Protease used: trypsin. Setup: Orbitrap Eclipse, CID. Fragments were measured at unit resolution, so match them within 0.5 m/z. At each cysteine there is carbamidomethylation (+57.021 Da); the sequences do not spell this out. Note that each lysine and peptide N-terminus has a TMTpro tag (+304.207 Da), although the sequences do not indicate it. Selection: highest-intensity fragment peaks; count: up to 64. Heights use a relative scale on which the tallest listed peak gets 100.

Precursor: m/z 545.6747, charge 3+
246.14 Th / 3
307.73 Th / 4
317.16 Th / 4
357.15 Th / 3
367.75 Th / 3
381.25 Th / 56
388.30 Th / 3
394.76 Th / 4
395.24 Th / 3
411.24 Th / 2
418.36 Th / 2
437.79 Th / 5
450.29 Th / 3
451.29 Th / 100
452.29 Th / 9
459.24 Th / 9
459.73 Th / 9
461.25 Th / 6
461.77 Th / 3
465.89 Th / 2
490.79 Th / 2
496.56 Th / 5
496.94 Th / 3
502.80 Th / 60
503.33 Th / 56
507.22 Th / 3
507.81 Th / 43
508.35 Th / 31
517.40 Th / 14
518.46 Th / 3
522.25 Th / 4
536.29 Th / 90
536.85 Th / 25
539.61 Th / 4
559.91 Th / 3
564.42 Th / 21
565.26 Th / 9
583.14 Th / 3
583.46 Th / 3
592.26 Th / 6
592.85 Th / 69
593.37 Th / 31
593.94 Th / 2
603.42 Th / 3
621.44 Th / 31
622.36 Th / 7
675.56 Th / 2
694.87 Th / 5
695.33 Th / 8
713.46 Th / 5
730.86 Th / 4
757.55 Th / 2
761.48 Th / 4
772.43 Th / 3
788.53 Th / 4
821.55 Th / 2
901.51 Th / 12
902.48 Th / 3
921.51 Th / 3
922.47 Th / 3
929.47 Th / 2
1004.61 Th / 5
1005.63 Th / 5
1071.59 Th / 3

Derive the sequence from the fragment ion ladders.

With m/z 545.6747 and charge 3+, the precursor has a neutral mass of 1634.002 Da.

In the y series, reading runs from the C-terminus and begins at water plus a proton (19.018):
y1 451.29: +432.27 = K(+304.21)
y2 564.42: +113.13 = L/I
y3 621.44: +57.02 = G
End of the y ladder to MH+: 1013.57 = an open gap

b ladder, read from the N-terminal end, beginning with a proton (1.007):
b1 418.36: +417.35 = L/I with the terminal +304.21
b(n) 772.43: +354.07 = an open gap
b(n) 901.51: +129.08 = E
b(n) 1071.59: +170.08 = maybe A + V, or G + L/I; order not shown
Beyond the last b ion, up to the whole peptide (MH+, less water): 545.41 = maybe K(+304.21) + L/I; order not shown

From b 901.51, y 621.44 and the neutral mass: 113.07 = L/I

So far the sequence reads L[gap 354.07]ELGLK, with masses in place of the unread parts. Any L could be I.

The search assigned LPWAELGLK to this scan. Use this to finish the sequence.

PWA weighs 354.169, for the gap of 354.07.
The whole peptide comes to 1634.005 Da, against 1634.002 measured.

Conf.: 99%
Ion assignments:
y1: 451.29
b7 2+: 536.29
b8 2+: 592.85
b6 2+: 507.81
y3: 621.44
y2: 564.42
b5: 901.51
y1 isotope: 452.29
y2 isotope: 565.26
y6-H2O 2+ or y6-NH3 2+: 459.24
y3 isotope: 622.36
y3-H2O: 603.42
b5 isotope: 902.48
y4 2+: 367.75
b4: 772.43
b7: 1071.59
b1: 418.36